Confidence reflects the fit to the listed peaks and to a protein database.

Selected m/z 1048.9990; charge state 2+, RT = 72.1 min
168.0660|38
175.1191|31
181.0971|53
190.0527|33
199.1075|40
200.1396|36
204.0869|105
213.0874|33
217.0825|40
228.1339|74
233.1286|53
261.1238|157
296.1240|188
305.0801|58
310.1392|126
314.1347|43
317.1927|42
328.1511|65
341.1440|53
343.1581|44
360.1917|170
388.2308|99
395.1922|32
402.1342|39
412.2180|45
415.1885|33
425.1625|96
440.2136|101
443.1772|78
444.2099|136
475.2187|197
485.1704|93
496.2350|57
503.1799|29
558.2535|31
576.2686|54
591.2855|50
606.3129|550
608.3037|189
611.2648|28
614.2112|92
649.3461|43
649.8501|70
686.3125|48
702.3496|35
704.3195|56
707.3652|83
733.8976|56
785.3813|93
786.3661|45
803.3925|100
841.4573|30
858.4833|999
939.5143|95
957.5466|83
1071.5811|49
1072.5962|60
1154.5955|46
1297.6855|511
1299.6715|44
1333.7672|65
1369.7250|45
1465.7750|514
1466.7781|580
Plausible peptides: {"(ac)-M(ox)DPTEPAPENVPPYIAAAR": 0.99}
Modified residues: acetylation on the N-terminus and oxidation on M1 | Molecular formula: C92H141N23O31S | Calculated monoisotopic mass: 2095.9885 Da | Protein's organism: Sordaria macrospora | Neutral mass: 2095.983 Da | Residues the ladder does not order: P6-A7, P8-E9, P12-I15
What each peak is: {"175.1191": "y1+", "190.0527": "b1+", "296.1240": "internal DPT-H2O", "305.0801": "b2+", "310.1392": "internal PTE-H2O", "314.1347": "internal DPT", "317.1927": "y3+", "328.1511": "internal PTE", "341.1440": "internal PEN", "343.1581": "internal ENV", "388.2308": "y4+", "395.1922": "internal EPAP", "402.1342": "b3+", "440.2136": "internal PENV", "443.1772": "internal DPTE", "485.1704": "b4-H2O+", "503.1799": "b4+", "608.3037": "internal PAPENV", "614.2112": "b5-H2O+", "649.3461": "y12++", "841.4573": "y8-NH3+", "858.4833": "y8+", "957.5466": "y9+", "1071.5811": "y10+", "1297.6855": "y12+", "1465.7750": "y14+", "1466.7781": "y14+ M+1"}

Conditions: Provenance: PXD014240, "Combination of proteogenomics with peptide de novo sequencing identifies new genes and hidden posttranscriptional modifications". Derived from Sordaria macrospora. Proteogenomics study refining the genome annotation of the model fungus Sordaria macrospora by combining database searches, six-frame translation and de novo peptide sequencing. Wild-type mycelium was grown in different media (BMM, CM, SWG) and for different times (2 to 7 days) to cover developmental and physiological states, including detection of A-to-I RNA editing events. Proteins were digested with trypsin.